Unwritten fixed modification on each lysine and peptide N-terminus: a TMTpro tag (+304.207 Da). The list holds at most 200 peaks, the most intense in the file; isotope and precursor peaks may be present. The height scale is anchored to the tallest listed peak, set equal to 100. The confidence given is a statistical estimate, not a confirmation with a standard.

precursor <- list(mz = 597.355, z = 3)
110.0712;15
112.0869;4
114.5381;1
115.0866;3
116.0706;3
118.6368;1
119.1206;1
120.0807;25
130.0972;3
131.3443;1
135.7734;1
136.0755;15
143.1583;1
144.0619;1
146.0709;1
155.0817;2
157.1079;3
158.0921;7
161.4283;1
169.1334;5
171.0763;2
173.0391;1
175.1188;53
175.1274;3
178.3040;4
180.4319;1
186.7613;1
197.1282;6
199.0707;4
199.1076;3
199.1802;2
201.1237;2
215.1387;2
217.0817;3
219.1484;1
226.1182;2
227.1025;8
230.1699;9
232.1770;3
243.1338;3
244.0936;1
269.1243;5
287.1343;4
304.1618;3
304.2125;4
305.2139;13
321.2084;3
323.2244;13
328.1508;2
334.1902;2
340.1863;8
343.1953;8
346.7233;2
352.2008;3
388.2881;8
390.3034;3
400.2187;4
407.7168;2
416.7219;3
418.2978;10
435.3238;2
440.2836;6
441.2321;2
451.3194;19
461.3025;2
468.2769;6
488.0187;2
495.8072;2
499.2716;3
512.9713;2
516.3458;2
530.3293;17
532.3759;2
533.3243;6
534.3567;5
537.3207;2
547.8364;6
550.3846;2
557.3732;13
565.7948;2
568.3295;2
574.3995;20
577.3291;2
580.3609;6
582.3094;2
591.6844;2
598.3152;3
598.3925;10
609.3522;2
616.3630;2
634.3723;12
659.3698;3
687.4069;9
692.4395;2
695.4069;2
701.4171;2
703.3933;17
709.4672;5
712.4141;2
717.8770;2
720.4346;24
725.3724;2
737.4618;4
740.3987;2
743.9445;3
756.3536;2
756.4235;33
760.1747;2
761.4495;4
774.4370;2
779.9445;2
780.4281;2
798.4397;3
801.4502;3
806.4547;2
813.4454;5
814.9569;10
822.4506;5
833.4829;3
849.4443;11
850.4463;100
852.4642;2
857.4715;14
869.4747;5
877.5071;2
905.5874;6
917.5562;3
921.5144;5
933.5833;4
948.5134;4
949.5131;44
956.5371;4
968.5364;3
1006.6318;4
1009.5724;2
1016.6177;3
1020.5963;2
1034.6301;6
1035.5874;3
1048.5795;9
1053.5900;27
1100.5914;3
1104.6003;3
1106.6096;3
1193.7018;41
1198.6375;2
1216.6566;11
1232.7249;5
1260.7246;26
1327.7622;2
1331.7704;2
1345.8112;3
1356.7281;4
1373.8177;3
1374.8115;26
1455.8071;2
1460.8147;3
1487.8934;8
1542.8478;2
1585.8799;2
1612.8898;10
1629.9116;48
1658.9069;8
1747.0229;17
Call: LRYPVTPELLER, almost certain
Bond coverage: 11 of 11
Protein's organism: Mus musculus
Order taken from the database: none
Fragment annotation: y1 +R 175.1188; y2 +E 304.1618; y4 +LL 530.3293; y5 +E 659.3698; y6 +P 756.4235; y7 +T 857.4715; y8 +V 956.5371; y9 +P 1053.5900; y10 +Y 1216.6566; b1 +L 418.2978; b2 +R 574.3995; b3 +Y 737.4618; b5 +PV 933.5833; b6 +T 1034.6301; b8 +PE 1260.7246; b9 +L 1373.8177; b9²⁺ 687.4069; b10²⁺ +L 743.9445; y1-H2O 157.1079; y1-NH3 158.0921; y2-NH3 287.1343; y3-NH3 400.2187; y9-H2O 1035.5874; y10-H2O 1198.6375; b2-NH3 557.3732; b3-NH3 720.4346; b6-H2O 1016.6177; a1 390.3034; a3 709.4672; a5 905.5874; a6 1006.6318; a8 1232.7249; a9 1345.8112; precursor-NH3³⁺ 591.6844; internal TPE 328.1508; internal PEL 340.1863; internal TPEL 441.2321; internal PELLE 582.3094; imm. R-NH3 112.0869; imm. Y 136.0755; tag ion 305.2139

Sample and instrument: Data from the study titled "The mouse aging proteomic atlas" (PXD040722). Organism of origin: Mus musculus. Cleaved with trypsin. These spectra were measured on Orbitrap Fusion Lumos.